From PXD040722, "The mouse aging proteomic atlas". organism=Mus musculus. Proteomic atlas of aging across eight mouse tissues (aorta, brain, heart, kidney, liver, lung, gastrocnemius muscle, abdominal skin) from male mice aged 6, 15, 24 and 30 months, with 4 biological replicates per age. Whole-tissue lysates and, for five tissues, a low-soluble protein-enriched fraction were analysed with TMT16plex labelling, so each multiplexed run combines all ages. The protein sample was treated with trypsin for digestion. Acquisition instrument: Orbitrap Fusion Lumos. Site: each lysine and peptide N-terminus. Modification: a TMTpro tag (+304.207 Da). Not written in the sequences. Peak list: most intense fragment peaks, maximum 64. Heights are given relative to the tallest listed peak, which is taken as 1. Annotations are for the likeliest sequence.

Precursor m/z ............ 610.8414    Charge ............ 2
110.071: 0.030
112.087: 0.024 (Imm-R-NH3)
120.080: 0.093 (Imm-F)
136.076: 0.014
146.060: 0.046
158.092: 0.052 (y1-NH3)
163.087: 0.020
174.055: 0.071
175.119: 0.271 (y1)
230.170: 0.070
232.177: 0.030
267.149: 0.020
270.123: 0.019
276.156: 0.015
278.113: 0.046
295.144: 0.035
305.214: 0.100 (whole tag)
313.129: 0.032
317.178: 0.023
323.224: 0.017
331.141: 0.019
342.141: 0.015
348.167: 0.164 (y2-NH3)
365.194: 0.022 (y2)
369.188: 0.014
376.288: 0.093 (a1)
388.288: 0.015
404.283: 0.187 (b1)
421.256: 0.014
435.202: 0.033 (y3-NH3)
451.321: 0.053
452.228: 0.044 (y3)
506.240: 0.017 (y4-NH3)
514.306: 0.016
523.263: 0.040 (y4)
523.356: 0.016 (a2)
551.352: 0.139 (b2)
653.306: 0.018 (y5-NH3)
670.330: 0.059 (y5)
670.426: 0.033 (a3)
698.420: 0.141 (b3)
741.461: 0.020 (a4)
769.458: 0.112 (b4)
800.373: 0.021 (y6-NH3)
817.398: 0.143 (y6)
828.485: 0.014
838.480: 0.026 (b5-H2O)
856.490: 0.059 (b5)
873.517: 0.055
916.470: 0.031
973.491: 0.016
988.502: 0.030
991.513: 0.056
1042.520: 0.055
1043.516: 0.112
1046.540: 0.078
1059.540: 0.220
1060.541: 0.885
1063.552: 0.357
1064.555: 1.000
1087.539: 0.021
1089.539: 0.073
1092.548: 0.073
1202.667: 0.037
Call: VFFASW[Trp->Kynurenin]R [very likely]
Mods: oxidation to kynurenine on W6
Intensity explained: 34%
Observed mass: 1219.668 Da
Order not fixed by the main ion series: none